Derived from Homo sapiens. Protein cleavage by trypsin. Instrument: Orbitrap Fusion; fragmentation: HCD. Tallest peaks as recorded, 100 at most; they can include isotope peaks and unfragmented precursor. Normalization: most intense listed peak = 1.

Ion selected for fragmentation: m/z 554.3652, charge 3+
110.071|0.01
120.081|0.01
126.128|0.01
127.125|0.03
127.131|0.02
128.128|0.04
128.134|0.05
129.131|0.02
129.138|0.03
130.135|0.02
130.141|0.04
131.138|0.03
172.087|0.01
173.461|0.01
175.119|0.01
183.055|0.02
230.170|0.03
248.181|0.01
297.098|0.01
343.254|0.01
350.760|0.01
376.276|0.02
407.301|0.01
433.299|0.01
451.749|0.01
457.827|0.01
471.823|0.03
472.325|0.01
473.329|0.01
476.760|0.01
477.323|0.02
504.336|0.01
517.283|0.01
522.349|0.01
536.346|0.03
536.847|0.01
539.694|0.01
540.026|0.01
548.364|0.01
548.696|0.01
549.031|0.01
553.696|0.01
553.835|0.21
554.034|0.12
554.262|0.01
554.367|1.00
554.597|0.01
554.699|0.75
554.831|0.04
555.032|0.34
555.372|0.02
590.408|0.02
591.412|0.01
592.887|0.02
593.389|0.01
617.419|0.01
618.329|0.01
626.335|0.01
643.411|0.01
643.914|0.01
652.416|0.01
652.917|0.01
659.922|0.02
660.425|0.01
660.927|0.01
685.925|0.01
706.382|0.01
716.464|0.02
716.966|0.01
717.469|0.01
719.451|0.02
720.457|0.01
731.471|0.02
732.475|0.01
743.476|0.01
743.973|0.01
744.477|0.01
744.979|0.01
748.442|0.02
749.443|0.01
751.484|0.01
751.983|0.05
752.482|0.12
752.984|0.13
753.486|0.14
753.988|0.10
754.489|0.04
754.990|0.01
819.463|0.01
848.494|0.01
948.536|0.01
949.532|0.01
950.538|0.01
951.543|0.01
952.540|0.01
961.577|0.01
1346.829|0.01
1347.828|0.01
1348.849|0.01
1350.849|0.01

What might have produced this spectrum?
[+229.1629]-LK[+229.1629]LEELTK[+229.1629] (99%)

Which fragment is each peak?
ion	m/z
reporter	126.13
reporter	127.13
reporter	127.13
reporter	128.13
reporter	128.13
reporter	129.13
reporter	129.14
reporter	130.14
reporter	130.14
reporter	131.14
tag ion	230.17
b1	343.25
b2 2+	350.76
y1	376.28
b3 2+	407.30
b4 2+	471.82
b4 2+ iso1	472.33
y2	477.32
b5 2+	536.35
b5 2+ iso1	536.85
precursor-H2O 3+	548.36
precursor-H2O 3+ iso1	548.70
precursor-H2O 3+ iso2	549.03
precursor 3+	554.37
precursor 3+ iso1	554.70
precursor 3+ iso2	555.03
precursor 3+ iso3	555.37
y3	590.41
y3 iso1	591.41
b6 2+	592.89
b6 2+ iso1	593.39
b7 2+	643.41
b7 2+ iso1	643.91
y7 2+	659.92
y7 2+ iso1	660.43
y7 2+ iso2	660.93
y4	719.45
y4 iso1	720.46
y5	848.49
y6	961.58

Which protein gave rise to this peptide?
Transmembrane protein 120A (TMEM120A, Q9BXJ8), residues 35 to 42.

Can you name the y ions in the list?
y1, y2, y3, y4, y5, y6 and y7.

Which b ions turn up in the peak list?
b1, b2, b3, b4, b5, b6 and b7.

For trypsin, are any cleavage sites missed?
The missed-cleavage count is 1, with no cut after K2.